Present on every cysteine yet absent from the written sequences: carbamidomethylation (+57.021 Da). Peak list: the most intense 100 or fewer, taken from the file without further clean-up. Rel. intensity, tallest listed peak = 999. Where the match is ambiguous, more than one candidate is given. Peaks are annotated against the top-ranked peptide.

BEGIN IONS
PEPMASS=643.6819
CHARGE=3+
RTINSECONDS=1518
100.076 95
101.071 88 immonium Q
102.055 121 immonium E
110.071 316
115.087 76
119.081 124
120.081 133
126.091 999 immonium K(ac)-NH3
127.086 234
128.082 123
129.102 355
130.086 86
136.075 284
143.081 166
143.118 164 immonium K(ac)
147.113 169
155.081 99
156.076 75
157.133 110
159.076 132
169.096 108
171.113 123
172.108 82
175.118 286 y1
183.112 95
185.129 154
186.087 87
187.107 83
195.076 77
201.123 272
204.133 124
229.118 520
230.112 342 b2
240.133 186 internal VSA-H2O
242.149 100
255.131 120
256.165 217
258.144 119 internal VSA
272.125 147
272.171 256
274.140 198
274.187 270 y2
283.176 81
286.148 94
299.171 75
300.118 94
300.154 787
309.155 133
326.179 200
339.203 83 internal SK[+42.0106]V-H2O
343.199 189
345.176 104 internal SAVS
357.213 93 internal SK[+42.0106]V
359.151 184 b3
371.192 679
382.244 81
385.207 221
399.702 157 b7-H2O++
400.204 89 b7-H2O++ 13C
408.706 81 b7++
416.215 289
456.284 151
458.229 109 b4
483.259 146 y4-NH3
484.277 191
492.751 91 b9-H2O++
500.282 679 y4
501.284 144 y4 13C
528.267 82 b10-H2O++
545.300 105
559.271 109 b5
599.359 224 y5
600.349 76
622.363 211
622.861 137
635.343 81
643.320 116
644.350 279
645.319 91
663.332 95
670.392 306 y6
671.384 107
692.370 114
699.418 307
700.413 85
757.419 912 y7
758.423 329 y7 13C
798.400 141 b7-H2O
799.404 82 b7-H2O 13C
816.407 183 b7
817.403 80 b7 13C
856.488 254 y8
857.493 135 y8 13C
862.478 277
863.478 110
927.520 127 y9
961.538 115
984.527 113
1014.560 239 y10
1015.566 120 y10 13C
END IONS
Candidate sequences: {"TQEVTSK[+42.0106]VSAVSAVPEVR": "99%"}
Elemental formula: C82H141N23O30
Explained intensity: 42%
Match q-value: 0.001
Taxon: Streptomyces coelicolor
Neutral mass: 1928.024 Da
Residues the ladder does not order: T1-Q2, S6-K7, P15-E16

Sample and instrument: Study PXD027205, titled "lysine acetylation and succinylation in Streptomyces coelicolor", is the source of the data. Taxon: Streptomyces coelicolor. Recorded for this sample: strain: M145; material: mycelium cells; medium: TSB with 50 mM glucose; time: log phase, 2 days. Protease used: trypsin. Instrument and fragmentation method: Q Exactive HF-X, HCD.